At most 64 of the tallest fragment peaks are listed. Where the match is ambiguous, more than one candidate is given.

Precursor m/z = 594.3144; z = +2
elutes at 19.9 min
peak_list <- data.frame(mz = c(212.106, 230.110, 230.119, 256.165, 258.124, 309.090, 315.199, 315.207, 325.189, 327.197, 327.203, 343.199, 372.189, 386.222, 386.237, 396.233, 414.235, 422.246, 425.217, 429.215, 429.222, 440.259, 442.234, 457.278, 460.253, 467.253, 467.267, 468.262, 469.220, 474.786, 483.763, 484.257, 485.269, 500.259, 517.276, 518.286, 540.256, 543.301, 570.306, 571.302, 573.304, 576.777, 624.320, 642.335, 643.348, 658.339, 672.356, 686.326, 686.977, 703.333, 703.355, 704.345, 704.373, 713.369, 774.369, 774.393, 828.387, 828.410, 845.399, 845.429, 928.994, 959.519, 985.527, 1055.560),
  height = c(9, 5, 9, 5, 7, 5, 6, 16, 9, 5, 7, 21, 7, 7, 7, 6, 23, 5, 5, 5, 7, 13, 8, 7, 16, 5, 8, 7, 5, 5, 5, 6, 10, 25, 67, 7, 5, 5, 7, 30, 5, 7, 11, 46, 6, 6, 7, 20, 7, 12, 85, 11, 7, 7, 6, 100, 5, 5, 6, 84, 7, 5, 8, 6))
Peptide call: ASALAAWGGKAAN
Match confidence: 99%
Elemental formula: C52H82N16O16; Precursor mass error: +4.0 ppm; Intensity explained: 57%; Protein: Fructose-bisphosphate aldolase B (Aldob, Q91Y97); Residues: 308-320; Neutral mass: 1186.614 Da; Residues whose order the peaks leave open: A1-A3, G9-A12
Fragment ions: 460.253 y5+; 517.276 y6+; 703.355 y7+; 774.393 y8+; 845.429 y9+; 230.110 b3+; 343.199 b4+; 414.235 b5+; 485.269 b6+; 1055.560 b12+; 686.326 y7-NH3+; 828.410 y9-NH3+; 212.106 b3-H2O+; 325.189 b4-H2O+; 467.267 b6-H2O+; 483.763 b11-H2O++; 484.257 b11-NH3++; 457.278 a6+; 256.165 ALA internal; 258.124 AW internal; 327.203 ALAA internal

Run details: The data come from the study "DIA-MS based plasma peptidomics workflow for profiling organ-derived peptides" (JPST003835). organism=Mus musculus. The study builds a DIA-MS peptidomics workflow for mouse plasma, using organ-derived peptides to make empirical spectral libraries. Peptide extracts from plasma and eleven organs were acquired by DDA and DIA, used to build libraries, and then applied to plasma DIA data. Experimental condition: material: liver; extract: endogenous peptide extract. No protease was added before measurement. Recorded on timsTOF HT.